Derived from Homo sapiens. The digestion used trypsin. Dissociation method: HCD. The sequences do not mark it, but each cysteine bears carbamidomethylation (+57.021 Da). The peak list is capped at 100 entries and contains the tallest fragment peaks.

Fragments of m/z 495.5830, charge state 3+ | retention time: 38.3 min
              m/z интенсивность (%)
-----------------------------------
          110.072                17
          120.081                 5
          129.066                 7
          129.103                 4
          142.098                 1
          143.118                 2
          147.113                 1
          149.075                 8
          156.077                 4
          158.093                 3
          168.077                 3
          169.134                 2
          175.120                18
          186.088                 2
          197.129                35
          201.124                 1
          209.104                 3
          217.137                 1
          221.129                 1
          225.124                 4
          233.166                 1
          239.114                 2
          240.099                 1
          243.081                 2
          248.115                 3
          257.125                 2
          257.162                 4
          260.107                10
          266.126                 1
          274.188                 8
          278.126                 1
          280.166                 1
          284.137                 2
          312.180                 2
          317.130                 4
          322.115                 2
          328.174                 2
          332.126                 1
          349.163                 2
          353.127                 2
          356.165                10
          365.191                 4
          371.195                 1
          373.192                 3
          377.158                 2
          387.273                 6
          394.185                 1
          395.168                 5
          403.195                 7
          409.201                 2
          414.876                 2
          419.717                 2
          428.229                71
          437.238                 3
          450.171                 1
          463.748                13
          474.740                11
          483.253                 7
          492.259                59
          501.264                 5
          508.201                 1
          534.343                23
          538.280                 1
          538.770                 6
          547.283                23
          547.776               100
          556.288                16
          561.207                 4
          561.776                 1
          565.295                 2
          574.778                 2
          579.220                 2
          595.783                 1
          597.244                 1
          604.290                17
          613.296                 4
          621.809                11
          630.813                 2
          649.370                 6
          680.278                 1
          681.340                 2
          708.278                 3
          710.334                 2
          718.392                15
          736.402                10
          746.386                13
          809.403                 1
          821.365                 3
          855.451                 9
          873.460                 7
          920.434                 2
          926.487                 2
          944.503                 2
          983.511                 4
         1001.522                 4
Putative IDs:
1) (pyro)-QIMQGAHSDFIVR (0.99)
Mods: cyclisation to pyroglutamate on the N-terminus | Formula: C65H101N19O19S | Monoisotopic mass: 1483.7242 Da | Error: +2.0 ppm | Share of listed intensity explained: 59% | Source protein: cGMP-dependent protein kinase 1 (PRKG1, Q13976) | Protein positions: 411-423 | Precursor neutral mass: 1483.727 Da
Annotation: 175.120 = y1 | 274.188 = y2 | 387.273 = y3 | 534.343 = y4 | 649.370 = y5 | 736.402 = y6 | 873.460 = y7 | 437.238 = y7²⁺ | 944.503 = y8 | 1001.522 = y9 | 501.264 = y9²⁺ | 565.295 = y10²⁺ | 630.813 = y11²⁺ | 225.124 = b2 | 356.165 = b3 | 158.093 = y1-NH3 | 257.162 = y2-NH3 | 718.392 = y6-H2O | 855.451 = y7-H2O | 428.229 = y7-H2O²⁺ | 926.487 = y8-H2O | 463.748 = y8-H2O²⁺ | 983.511 = y9-H2O | 492.259 = y9-H2O²⁺ | 556.288 = y10-H2O²⁺ | 621.809 = y11-H2O²⁺ | 197.129 = a2 | 328.174 = a3 | 129.066 = int. GA | 186.088 = int. QG | 209.104 = int. AH | 257.125 = int. QGA | 260.107 = int. MQ | 266.126 = int. GAH | 317.130 = int. MQG | 373.192 = int. IMQ | 394.185 = int. QGAH | 110.072 = imm H | 120.081 = imm F